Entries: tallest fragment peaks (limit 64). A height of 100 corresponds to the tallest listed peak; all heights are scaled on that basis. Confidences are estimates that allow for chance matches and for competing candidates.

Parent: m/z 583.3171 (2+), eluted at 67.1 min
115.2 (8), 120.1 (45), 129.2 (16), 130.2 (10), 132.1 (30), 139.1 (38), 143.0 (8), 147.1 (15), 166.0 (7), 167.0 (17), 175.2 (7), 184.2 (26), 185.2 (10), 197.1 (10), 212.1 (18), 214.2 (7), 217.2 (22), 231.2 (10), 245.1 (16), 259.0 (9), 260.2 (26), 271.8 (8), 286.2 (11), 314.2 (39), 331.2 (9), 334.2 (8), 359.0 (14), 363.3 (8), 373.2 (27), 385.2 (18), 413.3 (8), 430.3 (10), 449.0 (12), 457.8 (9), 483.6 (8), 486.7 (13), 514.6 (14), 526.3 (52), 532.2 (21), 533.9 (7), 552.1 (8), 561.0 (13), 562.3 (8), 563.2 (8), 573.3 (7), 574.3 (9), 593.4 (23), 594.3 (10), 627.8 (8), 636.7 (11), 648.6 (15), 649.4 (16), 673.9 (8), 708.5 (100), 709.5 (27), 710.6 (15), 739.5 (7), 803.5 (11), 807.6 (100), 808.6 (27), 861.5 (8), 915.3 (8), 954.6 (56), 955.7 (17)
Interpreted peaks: 147.1 = y1 | 260.2 = y2 | 373.2 = y3 | 593.4 = y5 | 708.5 = y6 | 807.6 = y7 | 954.6 = y8 | 526.3 = y9^2 | 115.2 = b1 | 212.1 = b2 | 359.0 = b3 | 573.3 = b5 | 129.2 = y1-H2O | 184.2 = a2 | 331.2 = a3 | 430.3 = a4 | 574.3 = p-H2O^2 | 120.1 = imm F | 594.3 = y5 M+1 | 709.5 = y6 M+1 | 808.6 = y7 M+1 | 955.7 = y8 M+1
Interpretation: [Carbamidomethyl]-GPFVDGYLLK
Match confidence: 0.80
Alternative assignments: something unlisted, probability 0.20

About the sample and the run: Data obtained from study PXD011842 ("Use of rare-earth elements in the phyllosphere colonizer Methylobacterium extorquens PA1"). Biological source: Methylorubrum extorquens PA1. The sample: strain: PA1; material: bacterial cells. Digestion protease: trypsin. Mass spectrometer: Orbitrap Fusion. Fragmentation method: HCD. The fragment scans are low resolution (about ±0.5 m/z).